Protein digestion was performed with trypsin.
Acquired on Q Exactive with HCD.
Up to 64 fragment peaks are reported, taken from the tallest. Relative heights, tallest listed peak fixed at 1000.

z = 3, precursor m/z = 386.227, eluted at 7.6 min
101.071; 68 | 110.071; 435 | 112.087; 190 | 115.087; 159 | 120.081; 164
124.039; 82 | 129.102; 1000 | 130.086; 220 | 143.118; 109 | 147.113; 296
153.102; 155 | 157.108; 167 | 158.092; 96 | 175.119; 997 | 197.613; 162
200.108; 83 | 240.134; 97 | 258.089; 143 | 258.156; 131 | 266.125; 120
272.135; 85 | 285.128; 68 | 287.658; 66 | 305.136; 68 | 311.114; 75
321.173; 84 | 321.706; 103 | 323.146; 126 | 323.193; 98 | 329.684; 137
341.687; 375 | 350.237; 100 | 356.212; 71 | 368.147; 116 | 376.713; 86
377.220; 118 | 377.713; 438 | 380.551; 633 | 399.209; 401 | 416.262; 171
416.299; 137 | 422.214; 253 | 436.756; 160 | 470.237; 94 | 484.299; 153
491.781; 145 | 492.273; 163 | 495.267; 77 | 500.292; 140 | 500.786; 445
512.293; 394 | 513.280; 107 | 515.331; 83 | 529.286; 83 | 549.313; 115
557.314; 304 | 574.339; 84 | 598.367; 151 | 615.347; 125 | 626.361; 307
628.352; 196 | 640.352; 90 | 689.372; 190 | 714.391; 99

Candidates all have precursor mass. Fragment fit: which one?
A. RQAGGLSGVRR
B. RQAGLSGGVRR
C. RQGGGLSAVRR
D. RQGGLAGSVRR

RQGGLAGSVRR (D). The matched b and y ions number 5 for A, 4 for B, 6 for C and 10 for D.

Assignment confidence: very high
Ions assigned:
101.07	immonium Q
112.09	immonium R-NH3
157.11	y1-H2O
158.09	y1-NH3
175.12	y1
200.11	b4++
323.19	y6++
380.55	precursor-NH3+++
399.21	b4
436.76	y9++
484.30	a5
491.78	b10++
492.27	y10-NH3++
495.27	b5-NH3
500.29	y4-NH3
500.79	y10++
512.29	b5
557.31	y5-NH3
574.34	y5
628.35	y6-NH3
640.35	b7